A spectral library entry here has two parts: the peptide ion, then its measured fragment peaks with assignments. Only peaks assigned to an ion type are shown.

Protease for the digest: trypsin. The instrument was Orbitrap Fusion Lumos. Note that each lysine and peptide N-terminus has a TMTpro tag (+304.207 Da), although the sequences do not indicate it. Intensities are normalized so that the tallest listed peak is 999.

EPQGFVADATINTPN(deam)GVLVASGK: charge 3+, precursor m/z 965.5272
- 120.080 (219) "imm F"
- 216.097 (191) "internal NT"
- 270.108 (134) "internal PN(deam)G"
- 286.139 (66) "internal VAD"
- 305.213 (54) "whole tag"
- 329.182 (87) "internal TIN"
- 369.177 (216) "internal PN(deam)GV"
- 434.255 (638) "b1"
- 451.316 (182) "y1"
- 508.338 (390) "y2"
- 581.326 (116) "internal PN(deam)GVLV"
- 595.371 (520) "y3"
- 623.868 (618) "y10++"
- 659.366 (273) "b3"
- 666.407 (999) "y4"
- 674.391 (64) "y11++"
- 716.388 (514) "b4"
- 765.477 (490) "y5"
- 835.462 (118) "a5"
- 863.454 (642) "b5"
- 878.560 (435) "y6"
- 962.521 (451) "b6"
- 977.621 (68) "y7"
- 1033.559 (231) "b7"
- 1034.651 (172) "y8"
- 1148.587 (276) "b8"
- 1149.684 (135) "y9"
- 1219.625 (146) "b9"
- 1228.724 (53) "y10-H2O"
- 1246.728 (756) "y10"
- 1302.665 (260) "b10-H2O"
- 1320.672 (263) "b10"
- 1415.742 (82) "b11-H2O"
- 1433.748 (122) "b11"
- 1461.815 (71) "y12"
- 1547.789 (74) "b12"
Probability: 0.99